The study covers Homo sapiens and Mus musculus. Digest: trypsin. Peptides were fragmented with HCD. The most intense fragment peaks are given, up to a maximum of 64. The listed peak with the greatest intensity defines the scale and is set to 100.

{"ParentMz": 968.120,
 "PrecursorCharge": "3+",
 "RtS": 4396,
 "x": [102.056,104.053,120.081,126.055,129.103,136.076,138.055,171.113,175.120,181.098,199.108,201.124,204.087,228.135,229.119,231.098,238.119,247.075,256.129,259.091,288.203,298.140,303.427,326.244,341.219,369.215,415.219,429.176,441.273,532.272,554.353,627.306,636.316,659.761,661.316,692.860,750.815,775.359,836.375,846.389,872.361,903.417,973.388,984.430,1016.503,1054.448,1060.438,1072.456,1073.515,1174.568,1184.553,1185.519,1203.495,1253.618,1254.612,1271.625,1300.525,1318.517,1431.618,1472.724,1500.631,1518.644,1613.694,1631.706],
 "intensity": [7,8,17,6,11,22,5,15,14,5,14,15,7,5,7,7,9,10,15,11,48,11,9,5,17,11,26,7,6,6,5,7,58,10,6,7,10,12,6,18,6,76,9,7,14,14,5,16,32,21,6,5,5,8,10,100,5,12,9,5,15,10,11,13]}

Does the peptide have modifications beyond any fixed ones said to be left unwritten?
No modification to report.

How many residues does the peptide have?
28 residues long.

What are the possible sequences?
#1 EESTSGSSHAVMDISLPTGIGANEEDLR [99%]

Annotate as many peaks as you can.
1271.625 -> y12; 903.417 -> y8; 636.316 -> y12^2; 288.203 -> y2; 1073.515 -> y10; 1174.568 -> y11; 846.389 -> y7; 1072.456 -> b11; 171.113 -> int AV; 1500.631 -> b15-H2O; 256.129 -> int PTG; 201.124 -> int IS; 1054.448 -> b11-H2O; 199.108 -> int PT; 1016.503 -> y9; 175.120 -> y1; 1631.706 -> b16; 1318.517 -> b13; 775.359 -> y6; 259.091 -> b2; 369.215 -> int LPTG; 1613.694 -> b16-H2O; 247.075 -> int MD; 1518.644 -> b15; 1254.612 -> y12-NH3; 659.761 -> b13^2; 750.815 -> b15-H2O^2; 973.388 -> b10; 238.119 -> int PTG-H2O; 1431.618 -> b14; 104.053 -> imm. M; 1253.618 -> y12-H2O; 231.098 -> a2; 627.306 -> y12-H2O^2; 229.119 -> int DI; 692.860 -> y13^2; 102.056 -> a1; 532.272 -> y4; 661.316 -> y5; 1203.495 -> b12; 1300.525 -> b13-H2O; 228.135 -> int GIG; 181.098 -> int PT-H2O